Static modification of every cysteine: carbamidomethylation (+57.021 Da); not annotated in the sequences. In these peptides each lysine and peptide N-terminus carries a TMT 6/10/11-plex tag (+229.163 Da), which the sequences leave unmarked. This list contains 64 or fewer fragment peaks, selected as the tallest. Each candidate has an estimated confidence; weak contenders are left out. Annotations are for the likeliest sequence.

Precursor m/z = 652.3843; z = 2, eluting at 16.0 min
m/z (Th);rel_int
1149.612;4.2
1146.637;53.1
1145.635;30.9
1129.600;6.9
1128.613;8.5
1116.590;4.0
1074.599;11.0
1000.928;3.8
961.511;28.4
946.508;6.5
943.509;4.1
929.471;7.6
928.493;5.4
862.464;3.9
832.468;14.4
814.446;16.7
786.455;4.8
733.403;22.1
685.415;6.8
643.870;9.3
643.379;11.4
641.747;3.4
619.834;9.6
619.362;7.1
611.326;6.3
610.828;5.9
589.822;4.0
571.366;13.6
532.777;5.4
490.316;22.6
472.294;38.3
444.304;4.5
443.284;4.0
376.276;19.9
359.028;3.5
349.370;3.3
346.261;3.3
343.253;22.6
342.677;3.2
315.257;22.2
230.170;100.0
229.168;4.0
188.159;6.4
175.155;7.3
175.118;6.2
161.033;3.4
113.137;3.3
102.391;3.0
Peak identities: 376.276: y1; 490.316: y2; 619.362: y3; 733.403: y4; 832.468: y5; 961.511: y6; 343.253: b1; 472.294: b2; 571.366: b3; 685.415: b4; 814.446: b5; 928.493: b6; 943.509: y6-H2O; 315.257: a1; 444.304: a2; 786.455: a5; 643.379: precursor-H2O^2+; 643.870: precursor-NH3^2+; 230.170: tag ion
Ranking:
#1 IEVNENK [99%]
Molecular formula: C51[13C]8H100N12[15N]2O18
Backbone bonds with an ion: 6 of 6
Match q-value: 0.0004
Taxon: Gallus gallus

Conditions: The sample material stems from Gallus gallus. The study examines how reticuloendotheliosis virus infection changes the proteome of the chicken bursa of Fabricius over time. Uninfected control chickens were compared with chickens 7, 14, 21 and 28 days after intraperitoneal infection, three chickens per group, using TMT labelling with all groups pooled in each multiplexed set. The peptides come from proteins digested with trypsin. The peptide ions were fragmented by HCD; the mass spectrometer was Q Exactive Plus.